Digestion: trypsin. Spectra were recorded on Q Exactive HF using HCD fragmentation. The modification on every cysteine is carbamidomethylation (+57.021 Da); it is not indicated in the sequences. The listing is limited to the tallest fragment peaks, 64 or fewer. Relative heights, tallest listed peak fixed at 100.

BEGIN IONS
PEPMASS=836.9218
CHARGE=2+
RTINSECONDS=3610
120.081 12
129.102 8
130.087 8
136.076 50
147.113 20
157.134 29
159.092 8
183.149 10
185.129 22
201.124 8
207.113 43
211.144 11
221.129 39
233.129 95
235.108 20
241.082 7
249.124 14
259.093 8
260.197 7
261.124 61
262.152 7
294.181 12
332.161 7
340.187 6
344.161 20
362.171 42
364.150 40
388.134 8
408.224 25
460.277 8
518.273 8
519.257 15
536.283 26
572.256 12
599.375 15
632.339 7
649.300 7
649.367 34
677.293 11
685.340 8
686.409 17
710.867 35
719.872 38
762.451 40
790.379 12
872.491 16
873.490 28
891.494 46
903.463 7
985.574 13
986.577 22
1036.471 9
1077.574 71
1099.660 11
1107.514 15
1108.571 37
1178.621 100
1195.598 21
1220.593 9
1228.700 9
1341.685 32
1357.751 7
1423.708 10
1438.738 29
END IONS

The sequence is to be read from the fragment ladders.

Precursor m/z 836.9218, charge 2+, neutral mass 1671.829 Da.

y ladder from the C-terminus, baseline water + proton = 19.018:
y1 147.113: +128.095 = K
y2 294.181: +147.068 = F
y3 408.224: +114.043 = N
y4 536.283: +128.059 = Q
y5 649.367: +113.084 = L/I
y6 762.451: +113.084 = L/I
y7 891.494: +129.043 = E
y8 1077.574: +186.080 = W
y9 1178.621: +101.047 = T
y10 1341.685: +163.064 = Y
y11 1438.738: +97.053 = P
Intact peptide (MH+) less the final y ion: 234.10 = a gap that fits A + Y, or F + S, or H + P (order open)

Take a proton (1.007) as the start and read the b series from the N-terminus:
b2 235.108: +234.101 = a gap that fits A + Y, or F + S, or H + P (order open)
b3 332.161: +97.053 = P

Partial sequence: (234.101 Da)PYTWELLQNFK. Leu and Ile weigh the same, so both are written L.

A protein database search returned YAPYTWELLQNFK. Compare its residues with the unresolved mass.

234.101: YA, 234.100 by calculation
Total: 1671.830 Da calculated, 1671.829 Da from the precursor.

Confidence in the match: 99%
Assigned peaks: 120.081 is immonium F, 129.102 is y1-H2O+, 130.087 is y1-NH3+, 136.076 is immonium Y, 147.113 is y1+, 159.092 is immonium W, 207.113 is a2+, 233.129 is int(PY-CO), 235.108 is b2+, 261.124 is int(PY), 294.181 is y2+, 332.161 is b3+, 344.161 is int(PYT-H2O), 362.171 is int(PYT), 408.224 is y3+, 518.273 is y4-H2O+, 519.257 is y4-NH3+, 536.283 is y4+, 632.339 is y5-NH3+, 649.367 is y5+, 677.293 is int(PYTWE), 710.867 is y11-H2O++, 719.872 is y11++, 762.451 is y6+, 790.379 is int(PYTWEL), 873.490 is y7-H2O+, 891.494 is y7+, 1077.574 is y8+, 1178.621 is y9+, 1341.685 is y10+, 1438.738 is y11+
Likely co-fragmented peptide: AIEEEIIWSPELLK/2 at m/z 835.46, with 185.129 is b2+, 260.197 is y2+, 572.256 is b5+, 599.375 is y5+, 685.340 is b6+, 686.409 is y6+, 872.491 is y7+, 985.574 is y8+